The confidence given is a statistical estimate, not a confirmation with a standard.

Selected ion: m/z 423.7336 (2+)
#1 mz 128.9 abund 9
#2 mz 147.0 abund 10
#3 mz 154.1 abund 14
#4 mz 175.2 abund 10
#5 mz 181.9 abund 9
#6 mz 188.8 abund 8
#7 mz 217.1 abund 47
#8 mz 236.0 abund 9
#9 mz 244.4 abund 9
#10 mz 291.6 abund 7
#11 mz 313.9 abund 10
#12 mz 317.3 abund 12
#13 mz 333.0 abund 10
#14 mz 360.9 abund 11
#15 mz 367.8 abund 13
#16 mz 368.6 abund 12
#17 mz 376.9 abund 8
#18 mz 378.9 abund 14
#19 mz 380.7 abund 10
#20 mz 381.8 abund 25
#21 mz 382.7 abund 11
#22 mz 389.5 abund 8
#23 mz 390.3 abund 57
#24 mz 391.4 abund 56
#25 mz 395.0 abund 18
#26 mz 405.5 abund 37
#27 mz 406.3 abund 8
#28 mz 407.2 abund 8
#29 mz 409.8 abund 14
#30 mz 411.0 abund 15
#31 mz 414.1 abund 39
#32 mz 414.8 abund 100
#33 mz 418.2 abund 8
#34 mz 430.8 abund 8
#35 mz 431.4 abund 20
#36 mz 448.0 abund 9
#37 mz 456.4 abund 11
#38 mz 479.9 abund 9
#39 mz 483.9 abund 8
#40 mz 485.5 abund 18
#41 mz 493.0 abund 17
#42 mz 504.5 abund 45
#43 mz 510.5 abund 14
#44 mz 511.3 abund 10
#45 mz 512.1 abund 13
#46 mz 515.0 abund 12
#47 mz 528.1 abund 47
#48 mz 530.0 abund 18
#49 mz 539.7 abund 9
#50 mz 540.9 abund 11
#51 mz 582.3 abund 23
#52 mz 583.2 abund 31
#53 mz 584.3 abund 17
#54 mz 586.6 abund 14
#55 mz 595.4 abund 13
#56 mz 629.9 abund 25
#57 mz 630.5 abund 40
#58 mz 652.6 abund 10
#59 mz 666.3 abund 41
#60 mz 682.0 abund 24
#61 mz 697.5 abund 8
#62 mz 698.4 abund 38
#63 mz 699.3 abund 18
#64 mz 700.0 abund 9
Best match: DTDVVGIK
Probability correct: 90%
Lower-ranked matches: none
Chemical formula: C36H63N9O14 | Matched intensity: 17% | Cleavages seen: 3 of 7 | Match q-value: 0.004 | From protein: Uncharacterized protein (C8U37_12048, A0A2T5IDB9) | Residues: 25-32
Ion assignments: 414.8: p-H2O^2; 217.1: b2; 630.5: y6; 317.3: y3; 147.0: y1

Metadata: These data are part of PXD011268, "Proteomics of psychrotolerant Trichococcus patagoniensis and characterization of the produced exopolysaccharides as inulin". Sample from Trichococcus patagoniensis. Sample details: strain: DSM 18806T; material: cells; treatment: growth at 0 °C; extract: French press lysate, in-gel tryptic digest; fraction: gel slice c. The digest was prepared with trypsin. Spectra from LTQ Orbitrap, fragmentation method CID. Low-resolution MS/MS; allow 0.5 m/z on fragment masses.